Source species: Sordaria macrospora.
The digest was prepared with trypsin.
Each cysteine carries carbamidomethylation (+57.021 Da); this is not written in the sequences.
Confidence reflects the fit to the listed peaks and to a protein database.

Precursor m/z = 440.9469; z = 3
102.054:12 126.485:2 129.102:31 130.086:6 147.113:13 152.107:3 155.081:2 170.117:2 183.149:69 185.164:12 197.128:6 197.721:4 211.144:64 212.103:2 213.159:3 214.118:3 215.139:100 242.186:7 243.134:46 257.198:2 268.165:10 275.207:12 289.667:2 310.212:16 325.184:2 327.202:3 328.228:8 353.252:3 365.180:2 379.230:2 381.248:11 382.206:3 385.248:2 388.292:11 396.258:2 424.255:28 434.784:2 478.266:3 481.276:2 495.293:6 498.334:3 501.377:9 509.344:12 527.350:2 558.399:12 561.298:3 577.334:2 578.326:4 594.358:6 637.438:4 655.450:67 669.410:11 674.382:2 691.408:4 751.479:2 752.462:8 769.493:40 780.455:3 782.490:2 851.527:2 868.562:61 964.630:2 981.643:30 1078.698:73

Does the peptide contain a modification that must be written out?
The answer is no.

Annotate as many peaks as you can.
147.113 y1, 275.207 y2, 388.292 y3, 501.377 y4, 558.399 y5, 655.450 y6, 328.228 y6++, 769.493 y7, 385.248 y7++, 868.562 y8, 434.784 y8++, 981.643 y9, 1078.698 y10, 243.134 b2, 129.102 y1-H2O, 130.086 y1-NH3, 257.198 y2-H2O, 752.462 y7-NH3, 851.527 y8-NH3, 215.139 a2, 155.081 int(PG), 183.149 int(PL-CO), 185.164 int(LV-CO), 211.144 int(PL), 212.103 int(NP), 213.159 int(LV), 214.118 int(VN), 242.186 int(LK), 268.165 int(PGL), 310.212 int(PLV), 327.202 int(LVN), 381.248 int(PGLL), 382.206 int(NPGL), 424.255 int(PLVN), 509.344 int(PGLLK), 578.326 int(PLVNPG), 102.054 Imm-E

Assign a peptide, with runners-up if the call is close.
LEPLVNPGLLKK
Confidence: 99%

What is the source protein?
GST N-terminal domain-containing protein (SMACR_00542, A0A8S9A122), residues 115 to 126.

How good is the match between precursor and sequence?
Calculated m/z: 440.9465; error: +0.9 ppm.

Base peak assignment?
m/z 215.139, ion a2, the first 2 residues (LE), charge 1+, minus CO.